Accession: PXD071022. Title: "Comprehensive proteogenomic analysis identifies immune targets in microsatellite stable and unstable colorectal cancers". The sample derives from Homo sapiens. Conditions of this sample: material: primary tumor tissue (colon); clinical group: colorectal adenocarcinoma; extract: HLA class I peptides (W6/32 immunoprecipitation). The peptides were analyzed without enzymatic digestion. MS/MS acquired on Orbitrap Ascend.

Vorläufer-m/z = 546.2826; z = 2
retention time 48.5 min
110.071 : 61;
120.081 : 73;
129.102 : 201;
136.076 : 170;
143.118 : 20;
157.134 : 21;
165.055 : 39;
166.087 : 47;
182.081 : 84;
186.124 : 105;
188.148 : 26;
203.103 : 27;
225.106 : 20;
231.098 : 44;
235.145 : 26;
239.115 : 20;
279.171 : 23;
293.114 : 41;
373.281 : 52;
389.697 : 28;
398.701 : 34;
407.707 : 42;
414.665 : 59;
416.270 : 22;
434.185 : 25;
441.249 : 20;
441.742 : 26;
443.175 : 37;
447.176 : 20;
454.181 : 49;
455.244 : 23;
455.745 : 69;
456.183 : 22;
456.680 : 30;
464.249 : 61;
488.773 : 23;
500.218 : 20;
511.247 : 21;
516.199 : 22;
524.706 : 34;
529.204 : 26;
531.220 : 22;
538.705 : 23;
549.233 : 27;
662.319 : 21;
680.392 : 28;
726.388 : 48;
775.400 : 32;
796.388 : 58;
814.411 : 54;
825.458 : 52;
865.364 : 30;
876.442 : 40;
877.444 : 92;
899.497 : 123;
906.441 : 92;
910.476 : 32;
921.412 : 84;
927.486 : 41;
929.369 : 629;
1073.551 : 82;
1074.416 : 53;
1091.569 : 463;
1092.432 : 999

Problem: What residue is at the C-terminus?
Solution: Tyrosine, Y.

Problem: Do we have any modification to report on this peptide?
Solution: No.

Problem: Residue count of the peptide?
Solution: The peptide has 9 residues.

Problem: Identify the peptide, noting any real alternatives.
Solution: GKMLLHTEY
ID confidence: 99%

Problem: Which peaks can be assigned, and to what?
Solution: immonium Y 136.076 | b2 186.124 | y7 906.441 | y1 182.081 | b8^2 455.745 | immonium H 110.071 | y2-H2O 293.114 | y6 775.400 | b8 910.476 | b6 680.392 | y4 549.233 | y4-H2O 531.220 | y5 662.319